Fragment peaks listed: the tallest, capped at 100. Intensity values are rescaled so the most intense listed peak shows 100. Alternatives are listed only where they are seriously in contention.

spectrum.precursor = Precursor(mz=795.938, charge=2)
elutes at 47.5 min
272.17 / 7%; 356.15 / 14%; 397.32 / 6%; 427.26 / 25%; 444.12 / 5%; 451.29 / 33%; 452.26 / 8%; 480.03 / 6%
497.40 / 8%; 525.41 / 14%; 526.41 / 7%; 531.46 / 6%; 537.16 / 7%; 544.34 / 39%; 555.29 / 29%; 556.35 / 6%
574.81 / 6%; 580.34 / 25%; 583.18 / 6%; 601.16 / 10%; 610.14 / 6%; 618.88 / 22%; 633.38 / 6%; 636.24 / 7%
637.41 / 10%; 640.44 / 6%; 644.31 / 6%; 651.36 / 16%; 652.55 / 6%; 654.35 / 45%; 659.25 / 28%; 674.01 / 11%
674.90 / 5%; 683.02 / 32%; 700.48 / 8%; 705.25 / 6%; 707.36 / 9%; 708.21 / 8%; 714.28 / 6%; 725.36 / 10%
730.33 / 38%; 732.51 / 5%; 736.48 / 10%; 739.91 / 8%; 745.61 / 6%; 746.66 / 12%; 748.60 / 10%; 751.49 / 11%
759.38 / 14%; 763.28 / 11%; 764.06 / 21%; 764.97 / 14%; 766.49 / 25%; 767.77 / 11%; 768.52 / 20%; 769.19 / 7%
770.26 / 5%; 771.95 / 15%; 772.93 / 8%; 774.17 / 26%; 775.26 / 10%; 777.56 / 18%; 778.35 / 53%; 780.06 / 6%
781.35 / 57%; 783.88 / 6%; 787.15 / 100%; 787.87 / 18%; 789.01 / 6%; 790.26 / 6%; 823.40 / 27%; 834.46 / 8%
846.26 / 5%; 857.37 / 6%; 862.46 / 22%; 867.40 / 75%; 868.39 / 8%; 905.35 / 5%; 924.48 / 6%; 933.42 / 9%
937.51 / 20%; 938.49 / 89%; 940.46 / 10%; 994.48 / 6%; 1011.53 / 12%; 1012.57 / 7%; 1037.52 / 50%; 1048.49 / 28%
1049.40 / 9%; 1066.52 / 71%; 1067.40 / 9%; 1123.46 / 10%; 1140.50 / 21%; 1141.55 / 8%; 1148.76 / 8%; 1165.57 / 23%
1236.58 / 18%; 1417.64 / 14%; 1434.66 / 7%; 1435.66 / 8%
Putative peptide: LLQAVENGDAEK[+304.2071]
Assignment confidence: firm
Theoretical neutral mass: 1589.8585 Da
Intensity explained: 42%
Bond coverage: 10 of 11
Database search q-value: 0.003
Protein match: Ankycorbin (RAI14, Q9P0K7)
Observed mass: 1589.861 Da
Residues whose order the peaks leave open: none
Peak identities: y1 (451.29); y1 isotope (452.26); a5 (497.40); b5 (525.41); y2 (580.34); y8++ (583.18); y9++ (618.88); y3-H2O (633.38); b6-H2O (636.24); b6-NH3 (637.41); y3 (651.36); y3 isotope (652.55); b6 (654.35); y10++ (683.02); y11-H2O++ (730.33); y4 (766.49); b7 (768.52); prec-H2O++ (787.15); y5 (823.40); y6 (937.51); b9 (940.46); b10-NH3 (994.48); b10 (1011.53); b10 isotope (1012.57); y7-H2O (1048.49); y7-H2O isotope (1049.40); y7 (1066.52); y7 isotope (1067.40); b11-NH3 (1123.46); b11 (1140.50); b11 isotope (1141.55); y8 (1165.57); y9 (1236.58)

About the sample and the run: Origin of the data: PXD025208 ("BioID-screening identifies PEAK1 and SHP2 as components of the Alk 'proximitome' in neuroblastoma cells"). Sample: Homo sapiens. Sample details: strain: neuroblastoma cell line expressing inducible ALK-BirA*; material: cells; extract: streptavidin pull-down of biotinylated proteins. The digestion used trypsin. For these measurements the instrument was Orbitrap Fusion Lumos and fragmentation was done by CID. Fragment tolerance: 0.5 m/z.